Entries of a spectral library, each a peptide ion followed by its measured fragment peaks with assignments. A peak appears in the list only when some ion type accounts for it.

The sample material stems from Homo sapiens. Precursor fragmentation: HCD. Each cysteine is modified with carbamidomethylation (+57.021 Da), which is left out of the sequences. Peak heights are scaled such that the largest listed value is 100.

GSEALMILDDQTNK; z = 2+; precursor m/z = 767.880
129.104	8	y1-H2O
145.062	8	b2
201.089	7	internal-EA
256.094	23	b3-H2O
261.157	8	y2
274.105	20	b3
327.133	8	b4-H2O
345.143	39	b4
362.206	17	y3
430.232	15	a5
440.216	16	b5-H2O
458.231	26	b5
490.266	16	y4
571.255	8	b6-H2O
589.271	20	b6
605.293	25	y5
702.353	8	b7
720.324	52	y6
833.408	100	y7
946.489	81	y8
1077.533	94	y9
1190.618	29	y10
1261.647	6	y11
Assignment confidence: 0.99